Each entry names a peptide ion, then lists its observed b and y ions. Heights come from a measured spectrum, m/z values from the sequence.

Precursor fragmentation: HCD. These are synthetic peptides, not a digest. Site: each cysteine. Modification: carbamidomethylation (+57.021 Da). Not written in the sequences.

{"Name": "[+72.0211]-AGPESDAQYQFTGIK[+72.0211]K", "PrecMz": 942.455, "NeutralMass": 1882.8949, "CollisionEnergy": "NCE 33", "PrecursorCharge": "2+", "masses": [144.066, 147.113, 201.087, 298.140, 347.229, 427.182, 460.313, 514.214, 517.334, 618.382, 629.241, 700.278, 765.451, 842.415, 893.509, 991.400, 1056.572, 1184.631, 1255.668, 1370.695, 1457.727, 1586.770], "heights": [4, 20, 5, 26, 100, 43, 11, 14, 51, 51, 18, 16, 58, 7, 29, 13, 64, 24, 31, 24, 31, 7], "ann": ["b1", "y1", "b2", "b3", "y2", "b4", "y3", "b5", "y4", "y5", "b6", "b7", "y6", "y14++", "y7", "b9", "y8", "y9", "y10", "y11", "y12", "y13"]}

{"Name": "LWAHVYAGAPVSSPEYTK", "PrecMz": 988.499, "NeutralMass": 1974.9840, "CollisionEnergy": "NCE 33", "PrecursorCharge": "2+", "masses": [147.113, 248.160, 300.171, 371.208, 411.224, 508.267, 540.266, 607.335, 637.319, 670.343, 724.351, 770.398, 803.399, 811.383, 838.918, 841.436, 898.457, 910.452, 969.494, 1007.504, 1078.542, 1135.563, 1165.615, 1206.600, 1252.647, 1339.679, 1369.663, 1468.732, 1565.775, 1605.791, 1676.828], "heights": [10, 23, 19, 6, 31, 84, 7, 66, 100, 11, 30, 24, 9, 41, 5, 19, 12, 3, 46, 87, 16, 49, 6, 39, 3, 5, 86, 29, 2, 4, 3], "ann": ["y1", "y2", "b2", "b3", "y3", "b4", "y4", "b5", "y5", "b13++", "y6", "b6", "y15++", "y7", "y16++", "b7", "b8", "y8", "b9", "y9", "y10", "y11", "b11", "y12", "b12", "b13", "y13", "y14", "b15", "y15", "y16"]}

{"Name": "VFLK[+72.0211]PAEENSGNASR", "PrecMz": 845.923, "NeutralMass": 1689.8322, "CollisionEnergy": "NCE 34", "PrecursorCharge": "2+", "masses": [175.119, 247.144, 360.228, 504.252, 566.255, 591.284, 666.313, 705.327, 834.370, 963.413, 1034.450, 1131.503, 1331.619, 1444.703], "heights": [18, 22, 5, 1, 5, 2, 3, 4, 5, 4, 6, 100, 7, 2], "ann": ["y1", "b2", "b3", "y5", "y11++", "y6", "y12++", "y7", "y8", "y9", "y10", "y11", "y12", "y13"]}

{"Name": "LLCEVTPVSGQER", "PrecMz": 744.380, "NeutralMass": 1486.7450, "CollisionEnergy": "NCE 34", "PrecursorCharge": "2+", "masses": [175.119, 227.175, 304.162, 386.701, 387.206, 432.220, 437.225, 489.242, 516.249, 576.274, 615.317, 675.342, 716.365, 772.395, 873.442, 972.511, 1101.553, 1261.584, 1374.668], "heights": [11, 11, 1, 1, 13, 1, 1, 5, 8, 12, 2, 3, 1, 100, 72, 37, 28, 27, 1], "ann": ["y1", "b2", "y2", "y7++", "b3", "y3", "y8++", "y4", "b4", "y5", "b5", "y6", "b6", "y7", "y8", "y9", "y10", "y11", "y12"]}

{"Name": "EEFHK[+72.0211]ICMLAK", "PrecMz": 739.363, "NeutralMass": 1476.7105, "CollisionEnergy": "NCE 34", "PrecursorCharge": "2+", "masses": [147.113, 218.150, 259.092, 331.234, 462.274, 543.220, 743.336, 856.420], "heights": [95, 100, 37, 25, 14, 32, 68, 60], "ann": ["y1", "y2", "b2", "y3", "y4", "b4", "b5", "b6"]}

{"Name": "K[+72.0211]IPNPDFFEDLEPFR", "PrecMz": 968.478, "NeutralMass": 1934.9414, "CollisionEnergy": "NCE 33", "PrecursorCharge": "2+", "masses": [175.119, 314.207, 419.240, 548.283, 661.367, 776.394, 905.436, 1052.505, 1199.573, 1411.653], "heights": [100, 41, 88, 22, 45, 43, 17, 14, 22, 18], "ann": ["y1", "b2", "y3", "y4", "y5", "y6", "y7", "y8", "y9", "y11"]}

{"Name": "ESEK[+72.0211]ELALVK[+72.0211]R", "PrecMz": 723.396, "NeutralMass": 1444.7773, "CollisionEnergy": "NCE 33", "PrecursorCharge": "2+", "masses": [175.119, 217.082, 346.124, 375.235, 474.303, 546.241, 550.837, 587.388, 658.425, 675.283, 771.509, 788.367, 859.404, 900.551, 1100.667, 1229.710, 1316.742], "heights": [21, 4, 2, 32, 37, 7, 3, 55, 93, 4, 90, 1, 2, 100, 34, 10, 1], "ann": ["y1", "b2", "b3", "y2", "y3", "b4", "y8++", "y4", "y5", "b5", "y6", "b6", "b7", "y7", "y8", "y9", "y10"]}

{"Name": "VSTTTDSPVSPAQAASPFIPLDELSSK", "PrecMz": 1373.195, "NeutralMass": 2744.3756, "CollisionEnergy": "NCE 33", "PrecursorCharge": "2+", "masses": [147.113, 187.108, 234.145, 321.177, 434.261, 563.304, 605.278, 678.330, 692.310, 789.362, 791.415, 888.467, 975.463, 1001.551, 1148.620, 1245.672, 1332.705, 1342.649, 1403.742, 1474.779, 1770.927, 1857.923, 1857.959], "heights": [2, 2, 3, 7, 4, 8, 2, 7, 3, 5, 3, 100, 4, 8, 3, 35, 14, 3, 11, 8, 15, 6, 6], "ann": ["y1", "b2", "y2", "y3", "y4", "y5", "b6", "y6", "b7", "b8", "y7", "y8", "b10", "y9", "y10", "y11", "y12", "b14", "y13", "y14", "y17", "b19", "y18"]}

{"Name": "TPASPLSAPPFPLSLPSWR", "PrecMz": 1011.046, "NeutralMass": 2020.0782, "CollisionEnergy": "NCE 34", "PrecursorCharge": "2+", "masses": [175.119, 199.108, 270.145, 357.177, 454.230, 567.314, 745.399, 1066.557], "heights": [100, 28, 17, 17, 19, 31, 56, 92], "ann": ["y1", "b2", "b3", "b4", "b5", "b6", "y6", "b11"]}

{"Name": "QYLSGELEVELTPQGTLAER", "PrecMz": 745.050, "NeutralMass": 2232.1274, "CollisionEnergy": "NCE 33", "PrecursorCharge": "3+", "masses": [175.119, 292.129, 304.162, 375.199, 405.213, 436.235, 486.759, 488.283, 589.330, 646.352, 678.309, 774.410, 791.393, 871.452, 871.463, 920.436, 972.511, 1019.504, 1085.595, 1148.547, 1214.638], "heights": [22, 6, 2, 4, 5, 26, 3, 3, 3, 21, 8, 8, 5, 100, 100, 14, 25, 3, 9, 9, 6], "ann": ["y1", "b2", "y2", "y3", "b3", "y8++", "y9++", "y4", "y5", "y6", "b6", "y7", "b7", "y16++", "y8", "b8", "y9", "b9", "y10", "b10", "y11"]}